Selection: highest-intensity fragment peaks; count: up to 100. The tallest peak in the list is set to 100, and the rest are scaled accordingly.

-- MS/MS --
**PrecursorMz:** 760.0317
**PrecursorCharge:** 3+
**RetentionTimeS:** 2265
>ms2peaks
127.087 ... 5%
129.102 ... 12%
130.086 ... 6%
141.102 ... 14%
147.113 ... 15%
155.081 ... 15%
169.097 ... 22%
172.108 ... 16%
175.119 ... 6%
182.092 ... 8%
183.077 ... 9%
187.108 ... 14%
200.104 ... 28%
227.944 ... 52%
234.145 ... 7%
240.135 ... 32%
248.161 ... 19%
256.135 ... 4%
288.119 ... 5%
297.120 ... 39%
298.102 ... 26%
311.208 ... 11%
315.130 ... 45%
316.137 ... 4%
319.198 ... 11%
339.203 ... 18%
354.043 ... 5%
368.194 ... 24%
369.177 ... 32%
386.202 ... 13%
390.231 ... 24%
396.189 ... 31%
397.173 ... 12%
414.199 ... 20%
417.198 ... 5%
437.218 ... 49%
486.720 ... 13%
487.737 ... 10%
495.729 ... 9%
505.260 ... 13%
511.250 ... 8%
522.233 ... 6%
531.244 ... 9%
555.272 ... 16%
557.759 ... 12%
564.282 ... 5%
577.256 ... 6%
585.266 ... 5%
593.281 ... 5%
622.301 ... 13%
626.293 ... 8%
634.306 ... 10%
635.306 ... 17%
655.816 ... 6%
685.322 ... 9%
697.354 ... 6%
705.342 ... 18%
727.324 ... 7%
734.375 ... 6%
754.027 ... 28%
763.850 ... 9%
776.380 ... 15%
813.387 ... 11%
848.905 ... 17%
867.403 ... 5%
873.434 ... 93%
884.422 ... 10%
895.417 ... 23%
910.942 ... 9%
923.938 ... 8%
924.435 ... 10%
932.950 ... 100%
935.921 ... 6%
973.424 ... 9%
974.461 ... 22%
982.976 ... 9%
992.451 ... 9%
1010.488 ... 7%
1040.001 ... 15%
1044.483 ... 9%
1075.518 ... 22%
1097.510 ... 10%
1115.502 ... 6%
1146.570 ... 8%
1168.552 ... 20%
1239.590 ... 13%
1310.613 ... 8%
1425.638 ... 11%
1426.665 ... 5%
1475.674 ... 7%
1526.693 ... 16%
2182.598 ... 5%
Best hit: no confident match

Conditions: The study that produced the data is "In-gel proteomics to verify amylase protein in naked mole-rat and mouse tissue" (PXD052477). Organisms in this study: Mus musculus and Heterocephalus glaber. The study asks how naked mole-rat hearts handle glycogen under anoxia and whether amylase protein is present in naked mole-rat and mouse organs. Heart, liver and brain homogenates from both species were separated by SDS-PAGE, and bands in the expected amylase size ranges were excised and analysed by proteomics to verify amylase. Sample details: extract: in-gel tryptic digest. The protease here was trypsin. Note that the data were acquired on Orbitrap Exploris 480 with HCD fragmentation.